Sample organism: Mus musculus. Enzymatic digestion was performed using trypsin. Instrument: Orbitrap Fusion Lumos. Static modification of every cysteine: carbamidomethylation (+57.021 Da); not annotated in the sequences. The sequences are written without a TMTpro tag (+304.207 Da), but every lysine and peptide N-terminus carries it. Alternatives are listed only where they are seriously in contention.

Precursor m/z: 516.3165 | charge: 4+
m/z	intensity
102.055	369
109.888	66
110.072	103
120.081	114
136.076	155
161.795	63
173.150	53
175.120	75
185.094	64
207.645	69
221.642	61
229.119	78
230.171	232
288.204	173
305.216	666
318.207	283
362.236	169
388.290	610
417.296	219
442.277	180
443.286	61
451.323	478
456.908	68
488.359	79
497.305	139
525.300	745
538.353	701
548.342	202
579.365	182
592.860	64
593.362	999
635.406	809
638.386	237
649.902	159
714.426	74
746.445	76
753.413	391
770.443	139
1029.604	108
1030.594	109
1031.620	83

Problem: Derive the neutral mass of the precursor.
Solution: The calculation (m/z − 1.00728) × 4 returns 2061.237 Da.

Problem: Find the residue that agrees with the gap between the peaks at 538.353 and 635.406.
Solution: The residue mass of proline (P) is 97.053, which matches the gap of 97.053.

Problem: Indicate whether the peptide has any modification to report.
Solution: Negative.

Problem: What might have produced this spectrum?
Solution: GYLDKLEPSK
Posterior probability: 99%

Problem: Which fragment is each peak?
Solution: [(102.055, "imm. E"), (136.076, "imm. Y"), (185.094, "internal PS"), (229.119, "internal LD"), (305.216, "whole tag"), (318.207, "y3²⁺"), (362.236, "b1"), (451.323, "y1"), (497.305, "a2"), (525.300, "b2"), (538.353, "y2"), (548.342, "internal DK"), (593.362, "b5²⁺"), (635.406, "y3"), (638.386, "b3"), (649.902, "b6²⁺"), (714.426, "b7²⁺"), (746.445, "y4-H2O"), (753.413, "b4"), (1031.620, "precursor²⁺")]

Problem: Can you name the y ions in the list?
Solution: y1, y2 and y3.

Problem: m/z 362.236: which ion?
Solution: m/z 362.236 = b1; the first residue (G), charge 1+.

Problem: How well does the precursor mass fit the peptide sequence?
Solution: Calculated m/z: 516.3146; error: +3.7 ppm.

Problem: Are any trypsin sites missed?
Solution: Missed after K5; count 1.